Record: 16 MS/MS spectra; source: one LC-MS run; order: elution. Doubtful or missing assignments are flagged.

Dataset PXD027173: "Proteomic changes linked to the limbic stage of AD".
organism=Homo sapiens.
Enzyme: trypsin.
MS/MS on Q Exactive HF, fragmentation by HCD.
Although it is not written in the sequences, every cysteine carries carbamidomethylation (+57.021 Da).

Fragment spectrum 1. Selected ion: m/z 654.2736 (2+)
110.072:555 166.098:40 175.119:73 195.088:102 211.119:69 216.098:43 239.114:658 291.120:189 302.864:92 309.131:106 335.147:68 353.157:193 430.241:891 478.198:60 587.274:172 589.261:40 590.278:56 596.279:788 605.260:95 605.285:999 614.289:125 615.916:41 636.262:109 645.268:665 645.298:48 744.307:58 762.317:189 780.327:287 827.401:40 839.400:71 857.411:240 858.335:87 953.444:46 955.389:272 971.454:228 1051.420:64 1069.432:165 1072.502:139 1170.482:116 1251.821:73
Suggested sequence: HTNPSSSS[Phospho]PGTR (80%) / HTNPSSS[Phospho]SPGTR (10%) / HTNPSS[Phospho]SSPGTR (5%)
Protein match: Transforming growth factor-beta receptor-associated protein 1 (TGFBRAP1, Q8WUH2)
Residues: 848-859
Fragment ions for the first candidate: 110.072 (imm(H)), 175.119 (y1), 211.119 (a2), 216.098 (int TN), 239.114 (b2), 335.147 (b3-H2O), 353.157 (b3), 430.241 (y4), 478.198 (y9++), 605.285 (prec-H3PO4++), 645.268 (prec-H2O++), 780.327 (b8-H3PO4), 857.411 (y9-H3PO4), 858.335 (y8), 955.389 (y9), 971.454 (y10-H3PO4), 1051.420 (y10-H2O), 1069.432 (y10), 1072.502 (y11-H3PO4), 1170.482 (y11)

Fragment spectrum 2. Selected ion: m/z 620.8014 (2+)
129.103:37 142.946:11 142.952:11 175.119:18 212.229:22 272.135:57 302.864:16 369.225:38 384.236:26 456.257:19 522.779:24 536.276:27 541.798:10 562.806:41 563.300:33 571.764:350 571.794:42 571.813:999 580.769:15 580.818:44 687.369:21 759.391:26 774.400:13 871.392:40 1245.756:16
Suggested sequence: VQRPHS[Phospho]SPPR (85%) / VQRPHSS[Phospho]PPR (5%)
Formula: C49H82N19O17P
Cleavages seen: 4 of 9
Protein match: T-complex protein 11-like protein 1 (TCP11L1, Q9NUJ3)
Residues: 50-59
Fragment ions for the first candidate: 175.119 (y1), 369.225 (y3), 384.236 (b3), 456.257 (y4), 571.813 (prec-H3PO4++), 687.369 (b6-H3PO4), 759.391 (y7-H3PO4), 774.400 (b7-H3PO4)

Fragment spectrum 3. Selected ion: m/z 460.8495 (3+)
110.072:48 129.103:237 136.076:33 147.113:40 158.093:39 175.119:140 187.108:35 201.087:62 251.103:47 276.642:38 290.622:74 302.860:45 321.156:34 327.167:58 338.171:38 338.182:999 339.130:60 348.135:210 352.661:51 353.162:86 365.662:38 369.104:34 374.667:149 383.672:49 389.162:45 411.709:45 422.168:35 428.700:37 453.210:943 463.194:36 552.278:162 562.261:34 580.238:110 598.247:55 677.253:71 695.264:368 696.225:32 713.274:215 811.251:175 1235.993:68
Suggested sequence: ES[Phospho]KSSDDVDYR (40%) / ESKSS[Phospho]DDVDYR (30%) / ESKS[Phospho]SDDVDYR (30%)
Protein match: DmX-like protein 2 (DMXL2, Q8TDJ6)
Residues: 2708-2718
Fragment ions for the first candidate: 136.076 (imm(Y)), 158.093 (y1-NH3), 175.119 (y1), 276.642 (y4++), 321.156 (y2-NH3), 327.167 (b3-H3PO4), 338.182 (y2), 453.210 (y3), 552.278 (y4), 696.225 (b6-H2O), 811.251 (b7-H2O)

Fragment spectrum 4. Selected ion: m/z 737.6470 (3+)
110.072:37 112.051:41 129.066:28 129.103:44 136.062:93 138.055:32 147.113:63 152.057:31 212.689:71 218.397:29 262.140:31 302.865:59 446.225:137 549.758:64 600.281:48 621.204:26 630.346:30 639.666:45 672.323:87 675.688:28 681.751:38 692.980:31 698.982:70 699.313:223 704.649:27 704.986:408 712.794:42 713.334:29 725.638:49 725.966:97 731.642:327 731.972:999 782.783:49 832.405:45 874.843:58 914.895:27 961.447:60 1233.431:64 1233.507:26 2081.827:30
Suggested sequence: QRGS[Phospho]ETGSETHESDLAPSDK (50%) / QRGSETGS[Phospho]ETHESDLAPSDK (30%) / none of these (20%)
Protein match: Protein PRRC2A (PRRC2A, P48634)
Residues: 1103-1122
Fragment ions for the first candidate: 110.072 (imm(H)), 129.103 (y1-H2O), 147.113 (y1), 262.140 (y2), 446.225 (y4), 549.758 (y10++), 600.281 (y11++), 621.204 (b5-NH3), 630.346 (y6), 681.751 (b12-NH3++), 699.313 (y13-H2O++), 704.986 (prec-H3PO4+++), 731.642 (prec-H2O+++), 731.972 (prec-NH3+++), 782.783 (b14-NH3++), 832.405 (y8), 874.843 (b16-NH3++), 914.895 (y18-H3PO4++), 961.447 (y9)

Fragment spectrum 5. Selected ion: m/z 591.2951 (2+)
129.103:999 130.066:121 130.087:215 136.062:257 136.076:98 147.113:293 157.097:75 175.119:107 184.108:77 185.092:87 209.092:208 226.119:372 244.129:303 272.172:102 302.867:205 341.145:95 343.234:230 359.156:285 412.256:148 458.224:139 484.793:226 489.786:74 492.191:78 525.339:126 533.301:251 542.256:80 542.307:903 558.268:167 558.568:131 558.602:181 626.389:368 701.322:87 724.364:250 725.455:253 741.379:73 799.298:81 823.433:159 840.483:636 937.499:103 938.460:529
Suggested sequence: DKDVTLS[Phospho]PVK (99%)
Formula: C48H85N12O20P
Cleavages seen: 5 of 9
Protein match: Biorientation of chromosomes in cell division protein 1-like 1 (BOD1L1, Q8NFC6)
Residues: 1525-1534
Fragment ions: 129.103 (y1-H2O), 130.087 (y1-NH3), 147.113 (y1), 226.119 (b2-H2O), 244.129 (b2), 341.145 (b3-H2O), 343.234 (y3), 359.156 (b3), 412.256 (y4-H3PO4), 458.224 (b4), 484.793 (y9-H3PO4++), 525.339 (y5-H3PO4), 542.307 (prec-H3PO4++), 626.389 (y6-H3PO4), 724.364 (y6), 725.455 (y7-H3PO4), 741.379 (b7-H3PO4), 823.433 (y7), 840.483 (y8-H3PO4), 937.499 (b9-H3PO4), 938.460 (y8)

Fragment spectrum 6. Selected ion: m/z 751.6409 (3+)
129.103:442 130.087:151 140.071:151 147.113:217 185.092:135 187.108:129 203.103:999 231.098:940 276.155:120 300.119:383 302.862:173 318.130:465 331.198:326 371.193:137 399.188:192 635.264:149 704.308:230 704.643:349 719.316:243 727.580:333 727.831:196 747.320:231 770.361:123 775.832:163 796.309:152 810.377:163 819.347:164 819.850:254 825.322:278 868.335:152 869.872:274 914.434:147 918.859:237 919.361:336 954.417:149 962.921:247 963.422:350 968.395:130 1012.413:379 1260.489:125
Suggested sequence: TESVTSGPM[Oxidation]SPEGS[Phospho]PSKS[Phospho]PSK (60%) / TESVTSGPM[Oxidation]S[Phospho]PEGSPSKS[Phospho]PSK (25%) / TESVTSGPM[Oxidation]SPEGS[Phospho]PS[Phospho]KSPSK (10%)
Protein match: Beta-adducin (ADD2, P35612)
Residues: 684-704
Fragment ions for the first candidate: 129.103 (y1-H2O), 130.087 (y1-NH3), 147.113 (y1), 185.092 (int SP), 187.108 (int SV), 203.103 (a2), 231.098 (b2), 300.119 (b3-H2O), 318.130 (b3), 331.198 (y3), 399.188 (b4-H2O), 747.320 (y14-H3PO4++), 775.832 (y15-H3PO4++), 796.309 (y14++), 810.377 (y7), 819.347 (y16-H3PO4++), 819.850 (y16-H3PO4++ isotope), 868.335 (y16++), 869.872 (y17-H3PO4++), 918.859 (y17++), 919.361 (y17++ isotope), 962.921 (y19-H3PO4++), 963.422 (y19-H3PO4++ isotope), 968.395 (y18++), 1260.489 (y11)

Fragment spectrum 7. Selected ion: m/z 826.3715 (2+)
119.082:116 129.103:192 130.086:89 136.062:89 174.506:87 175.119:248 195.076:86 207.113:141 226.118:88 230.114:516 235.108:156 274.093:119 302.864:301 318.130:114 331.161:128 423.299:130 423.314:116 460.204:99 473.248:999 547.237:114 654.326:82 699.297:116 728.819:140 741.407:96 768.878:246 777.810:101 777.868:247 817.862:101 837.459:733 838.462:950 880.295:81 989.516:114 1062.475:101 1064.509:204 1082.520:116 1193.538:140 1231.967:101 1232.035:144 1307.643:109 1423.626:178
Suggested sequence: TQTESST[Phospho]PPGIPGGSR (50%) / TQTESS[Phospho]TPPGIPGGSR (35%) / none of these (15%)
Fragment ions for the first candidate: 175.119 (y1), 230.114 (b2), 318.130 (int TES), 331.161 (b3), 460.204 (b4), 473.248 (y5), 547.237 (b5), 817.862 (prec-NH3++), 837.459 (y9)

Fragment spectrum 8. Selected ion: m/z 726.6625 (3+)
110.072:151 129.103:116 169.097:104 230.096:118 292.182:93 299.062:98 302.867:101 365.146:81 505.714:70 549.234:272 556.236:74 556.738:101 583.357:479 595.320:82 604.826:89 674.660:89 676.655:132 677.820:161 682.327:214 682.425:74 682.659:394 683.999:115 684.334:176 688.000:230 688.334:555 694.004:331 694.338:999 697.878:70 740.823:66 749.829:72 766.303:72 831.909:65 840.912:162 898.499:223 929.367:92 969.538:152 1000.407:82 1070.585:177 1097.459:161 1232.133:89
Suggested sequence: S[Phospho]SDKDGDSVHTASEVPLTPR (45%) / SS[Phospho]DKDGDSVHTASEVPLTPR (25%) / SSDKDGDS[Phospho]VHTASEVPLTPR (15%)
Protein match: Synaptotagmin-17 (SYT17, Q9BSW7)
Residues: 66-85
Fragment ions for the first candidate: 110.072 (imm(H)), 292.182 (y5++), 505.714 (b10-H3PO4++), 556.236 (b11-H3PO4++), 556.738 (b11-H3PO4++ isotope), 583.357 (y5), 595.320 (y11-H2O++), 682.425 (y6), 694.004 (prec-H3PO4+++), 831.909 (y16-H2O++), 840.912 (y16++), 898.499 (y8), 969.538 (y9), 1070.585 (y10)

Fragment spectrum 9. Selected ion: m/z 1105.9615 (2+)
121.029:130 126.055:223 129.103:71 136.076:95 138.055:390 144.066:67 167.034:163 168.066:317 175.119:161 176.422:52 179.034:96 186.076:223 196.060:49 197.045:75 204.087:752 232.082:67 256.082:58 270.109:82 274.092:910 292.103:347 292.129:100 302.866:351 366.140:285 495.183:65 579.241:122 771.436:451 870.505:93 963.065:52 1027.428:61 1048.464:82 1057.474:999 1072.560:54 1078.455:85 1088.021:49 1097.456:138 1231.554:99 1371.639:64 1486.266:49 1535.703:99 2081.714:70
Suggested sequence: SAYQEYDS[Phospho]DSDVPEELKR (80%) / none of these (20%)
Fragment ions: 136.076 (imm(Y)), 175.119 (y1), 579.241 (b5), 771.436 (y6), 870.505 (y7), 1072.560 (y9), 1097.456 (prec-NH3++), 1371.639 (y12-H3PO4)

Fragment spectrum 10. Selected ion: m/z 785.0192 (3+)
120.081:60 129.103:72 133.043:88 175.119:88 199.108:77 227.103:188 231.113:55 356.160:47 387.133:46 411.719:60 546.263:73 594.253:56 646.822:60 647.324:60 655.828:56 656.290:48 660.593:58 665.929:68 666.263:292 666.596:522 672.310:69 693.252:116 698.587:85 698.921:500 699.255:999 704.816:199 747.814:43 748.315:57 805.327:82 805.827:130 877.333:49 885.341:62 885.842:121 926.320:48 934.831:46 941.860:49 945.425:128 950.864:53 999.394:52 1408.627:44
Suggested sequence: HQSYVGLCPPLEETETS[Phospho]PTK (40%) / HQSYVGLCPPLEETET[Phospho]SPTK (5%) / HQSYVGLCPPLEET[Phospho]ETSPTK (5%) / HQSYVGLCPPLEETETSPT[Phospho]K (5%) / none of these (45%)
Fragment ions for the first candidate: 129.103 (y1-H2O), 133.043 (imm(C(cam))), 655.828 (y12-H3PO4++), 656.290 (y11++), 672.310 (b6), 704.816 (y12++), 945.425 (b8), 1408.627 (y12)

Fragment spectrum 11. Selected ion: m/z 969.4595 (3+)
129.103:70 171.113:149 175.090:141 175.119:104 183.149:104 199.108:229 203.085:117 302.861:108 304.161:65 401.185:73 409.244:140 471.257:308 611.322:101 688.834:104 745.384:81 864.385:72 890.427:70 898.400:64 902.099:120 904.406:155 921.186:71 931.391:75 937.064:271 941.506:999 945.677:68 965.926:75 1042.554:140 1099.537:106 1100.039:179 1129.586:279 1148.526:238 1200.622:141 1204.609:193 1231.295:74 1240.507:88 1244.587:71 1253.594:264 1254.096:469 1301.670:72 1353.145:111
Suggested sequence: MAPTPIPTRS[Phospho]PSDSSTASTPVAEQIER (50%) / MAPTPIPTRSPS[Phospho]DSSTASTPVAEQIER (15%) / MAPTPIPTRSPSDS[Phospho]STASTPVAEQIER (10%) / MAPTPIPTRSPSDSS[Phospho]TASTPVAEQIER (5%) / none of these (20%)
Protein match: Drebrin (DBN1, Q16643)
Residues: 328-354
Fragment ions for the first candidate: 171.113 (int VA), 175.090 (a2), 175.119 (y1), 199.108 (int PT), 203.085 (b2), 304.161 (y2), 401.185 (b4), 409.244 (int PTPI), 471.257 (y8++), 611.322 (b6), 745.384 (y6), 902.099 (y25+++), 941.506 (y8), 1042.554 (y9), 1099.537 (y21-H3PO4++), 1100.039 (y21-H3PO4++ isotope), 1129.586 (y10), 1148.526 (y21++), 1200.622 (y11), 1204.609 (y23-H3PO4++), 1244.587 (y23-H2O++), 1253.594 (y23++), 1254.096 (y23++ isotope), 1301.670 (y12)

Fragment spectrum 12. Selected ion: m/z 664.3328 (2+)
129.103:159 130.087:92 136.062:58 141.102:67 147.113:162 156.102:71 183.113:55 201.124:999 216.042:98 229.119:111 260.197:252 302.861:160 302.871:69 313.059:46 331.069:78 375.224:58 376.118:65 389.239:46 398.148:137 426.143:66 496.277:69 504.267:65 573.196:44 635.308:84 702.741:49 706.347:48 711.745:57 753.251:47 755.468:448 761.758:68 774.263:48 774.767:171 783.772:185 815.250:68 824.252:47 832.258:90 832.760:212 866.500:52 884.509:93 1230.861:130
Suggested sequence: Y[Phospho]SLEPVAVELK (90%) / YS[Phospho]LEPVAVELK (5%)
Formula: C58H95N12O21P
Cleavages seen: 6 of 10
Protein match: Phosphoglycerate kinase 1 (PGK1, P00558)
Residues: 76-86
Fragment ions for the first candidate: 129.103 (y1-H2O), 130.087 (y1-NH3), 147.113 (y1), 216.042 (a1), 260.197 (y2), 313.059 (b2-H2O), 331.069 (b2), 389.239 (y3), 426.143 (b3-H2O), 496.277 (int PVAVE), 573.196 (b4), 755.468 (y7), 866.500 (y8-H2O), 884.509 (y8)

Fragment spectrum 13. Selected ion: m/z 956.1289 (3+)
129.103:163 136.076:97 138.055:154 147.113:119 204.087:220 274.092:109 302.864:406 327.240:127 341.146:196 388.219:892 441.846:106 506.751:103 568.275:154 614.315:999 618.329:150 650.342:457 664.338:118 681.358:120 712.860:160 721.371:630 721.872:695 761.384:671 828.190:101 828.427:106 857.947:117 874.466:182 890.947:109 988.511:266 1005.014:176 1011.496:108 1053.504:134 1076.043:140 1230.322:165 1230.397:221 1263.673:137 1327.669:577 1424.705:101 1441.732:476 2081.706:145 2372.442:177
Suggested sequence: KVVGSM[Oxidation]PTAGS[Phospho]AGSVPENLNLFPEPGSK (40%) / KVVGSM[Oxidation]PT[Phospho]AGSAGSVPENLNLFPEPGSK (35%) / KVVGSM[Oxidation]PTAGSAGS[Phospho]VPENLNLFPEPGSK (15%)
Protein match: Stromal membrane-associated protein 2 (SMAP2, Q8WU79)
Residues: 227-254
Fragment ions for the first candidate: 129.103 (y1-H2O), 147.113 (y1), 327.240 (b3), 341.146 (int PEN), 388.219 (y4), 568.275 (int PENLN), 614.315 (y6), 618.329 (b6), 664.338 (b15-H3PO4++), 681.358 (int PENLNL), 712.860 (b16-H3PO4++), 721.371 (y13++), 721.872 (y13++ isotope), 761.384 (y7), 874.466 (y8), 890.947 (b19-H3PO4++), 988.511 (y9), 1053.504 (b21++), 1076.043 (y22-H3PO4++), 1327.669 (b15-H3PO4), 1441.732 (y13)

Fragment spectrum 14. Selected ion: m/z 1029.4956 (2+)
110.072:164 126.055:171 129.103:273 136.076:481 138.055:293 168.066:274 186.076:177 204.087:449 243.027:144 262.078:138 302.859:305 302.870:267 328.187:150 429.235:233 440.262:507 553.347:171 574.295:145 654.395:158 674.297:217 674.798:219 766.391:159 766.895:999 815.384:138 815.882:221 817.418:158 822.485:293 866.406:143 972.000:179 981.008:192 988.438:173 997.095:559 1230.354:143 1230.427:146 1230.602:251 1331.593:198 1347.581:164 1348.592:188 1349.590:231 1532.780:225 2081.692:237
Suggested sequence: VLDTPLS[Phospho]EGDEPATLPAPR (90%)
Formula: C86H141N22O34P
Cleavages seen: 6 of 18
Protein match: Isoform 2 of Spectrin beta chain, erythrocytic (SPTB, P11277-2)
Residues: 2155-2173
Fragment ions: 328.187 (b3), 429.235 (b4), 440.262 (y4), 553.347 (y5), 654.395 (y6), 766.391 (y15-H3PO4++), 815.384 (y15++), 815.882 (y15++ isotope), 822.485 (y8)

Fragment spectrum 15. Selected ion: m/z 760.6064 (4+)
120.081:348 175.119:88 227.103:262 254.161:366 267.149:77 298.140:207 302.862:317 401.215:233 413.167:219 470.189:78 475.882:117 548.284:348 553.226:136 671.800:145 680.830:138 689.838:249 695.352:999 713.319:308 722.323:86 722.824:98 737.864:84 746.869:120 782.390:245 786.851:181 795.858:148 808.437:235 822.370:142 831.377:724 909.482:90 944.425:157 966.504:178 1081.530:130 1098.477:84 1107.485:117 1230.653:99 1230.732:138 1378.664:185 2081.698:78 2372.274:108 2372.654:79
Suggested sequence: RPSGSQHS[Phospho]PSLQTFAPEADGTIFFPER (65%) / RPS[Phospho]GSQHSPSLQTFAPEADGTIFFPER (15%) / RPSGS[Phospho]QHSPSLQTFAPEADGTIFFPER (15%) / RPSGSQHSPS[Phospho]LQTFAPEADGTIFFPER (5%)
Protein match: Rho GTPase-activating protein 39 (ARHGAP39, Q9C0H5)
Residues: 244-270
Fragment ions for the first candidate: 120.081 (imm(F)), 175.119 (y1), 227.103 (int PE), 254.161 (b2), 298.140 (int APE), 401.215 (y3), 413.167 (int PEAD), 470.189 (int PEADG), 548.284 (y4), 671.800 (b12++), 680.830 (y12-H2O++), 689.838 (y12++), 695.352 (y5), 713.319 (b13-H2O++), 722.323 (b13++), 722.824 (b13++ isotope), 746.869 (b14-H3PO4++), 782.390 (b15-H3PO4++), 786.851 (b14-H2O++), 795.858 (b14++), 808.437 (y6), 822.370 (b15-H2O++), 831.377 (b15++), 909.482 (y7), 944.425 (b17++), 966.504 (y8), 1081.530 (y9), 1107.485 (b21-H2O++), 1378.664 (y12)

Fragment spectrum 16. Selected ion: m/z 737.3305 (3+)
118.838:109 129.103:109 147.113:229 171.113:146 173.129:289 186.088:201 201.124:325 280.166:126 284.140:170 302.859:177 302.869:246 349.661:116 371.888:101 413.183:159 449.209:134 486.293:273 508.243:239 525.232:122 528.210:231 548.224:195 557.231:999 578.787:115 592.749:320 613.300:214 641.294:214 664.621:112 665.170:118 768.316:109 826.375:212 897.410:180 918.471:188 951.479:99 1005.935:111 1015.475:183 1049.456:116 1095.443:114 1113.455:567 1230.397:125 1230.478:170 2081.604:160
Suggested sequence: LSPWEDLGQAPTM[Oxidation]DS[Phospho]PLEK (90%)
Formula: C93H145N22O36PS
Cleavages seen: 7 of 18
Protein match: Phospholipid phosphatase-related protein type 2 (PLPPR2, Q96GM1)
Residues: 298-316
Fragment ions: 129.103 (y1-H2O), 147.113 (y1), 171.113 (int LG), 173.129 (a2), 186.088 (int GQ), 201.124 (b2), 280.166 (b3-H2O), 284.140 (int PW), 413.183 (int PWE), 486.293 (y4), 508.243 (y9-H3PO4++), 525.232 (y9-CH4SO++), 528.210 (int PWED), 548.224 (y9-H2O++), 557.231 (y9++), 592.749 (y10++), 613.300 (b5), 641.294 (int PWEDL), 768.316 (y6), 1015.475 (y9-H3PO4), 1049.456 (y9-CH4SO), 1095.443 (y9-H2O), 1113.455 (y9)